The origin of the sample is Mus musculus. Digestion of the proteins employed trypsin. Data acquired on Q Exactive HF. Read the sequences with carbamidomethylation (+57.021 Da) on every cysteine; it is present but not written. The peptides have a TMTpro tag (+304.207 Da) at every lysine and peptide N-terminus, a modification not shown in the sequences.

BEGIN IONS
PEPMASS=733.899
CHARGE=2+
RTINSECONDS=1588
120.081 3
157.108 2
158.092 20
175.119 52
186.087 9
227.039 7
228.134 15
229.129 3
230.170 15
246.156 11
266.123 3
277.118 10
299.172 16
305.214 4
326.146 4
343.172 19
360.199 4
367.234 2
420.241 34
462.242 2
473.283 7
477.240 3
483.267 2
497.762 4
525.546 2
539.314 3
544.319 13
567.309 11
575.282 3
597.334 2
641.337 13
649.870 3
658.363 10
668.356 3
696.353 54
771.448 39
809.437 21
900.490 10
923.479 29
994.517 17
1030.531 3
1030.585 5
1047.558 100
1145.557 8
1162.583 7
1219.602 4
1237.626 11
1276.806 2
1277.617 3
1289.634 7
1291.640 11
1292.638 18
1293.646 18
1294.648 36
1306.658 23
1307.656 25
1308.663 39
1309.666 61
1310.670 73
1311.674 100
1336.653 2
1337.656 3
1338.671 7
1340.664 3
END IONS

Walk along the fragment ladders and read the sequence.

A precursor at m/z 733.899 with charge 2+ means a neutral mass of 1465.783 Da.

With water plus a proton (19.018) as the starting point, the y ladder from the C-terminus reads:
y1 175.119: +156.101 = R
y2 246.156: +71.037 = A
y3 360.199: +114.043 = N
y4 473.283: +113.084 = L/I
y5 544.319: +71.036 = A
y6 658.363: +114.044 = N
y7 771.448: +113.085 = L/I
y8 900.490: +129.042 = E
y9 1047.558: +147.068 = F
The whole peptide (MH+) lies 419.23 above the last y ion, matching D with the terminal +304.21

From the N-terminus, the b series, with one proton (1.007) as its origin:
b1 420.241: +419.234 = D with the terminal +304.21
b2 567.309: +147.068 = F
b3 696.353: +129.044 = E
b4 809.437: +113.084 = L/I
b5 923.479: +114.042 = N
b6 994.517: +71.038 = A

Result: DFELNALNAR, 1465.785 Da (calculated). Caveat: nothing in these steps tells L from I.

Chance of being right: 0.99
Fragment annotation:
1047.558	y9
696.353	b3
175.119	y1
771.448	y7
420.241	b1
923.479	b5
809.437	b4
158.092	y1-17
343.172	y3-17
994.517	b6
299.172	LNA internal
228.134	LN internal
544.319	y5
641.337	y6-17
567.309	b2
246.156	y2
277.118	FE internal
900.490	y8
658.363	y6
186.087	NA internal
473.283	y4
305.214	intact tag
360.199	y3
1030.531	y9-17
668.356	a3
539.314	a2
120.081	immonium F
229.129	y2-17
157.108	y1-18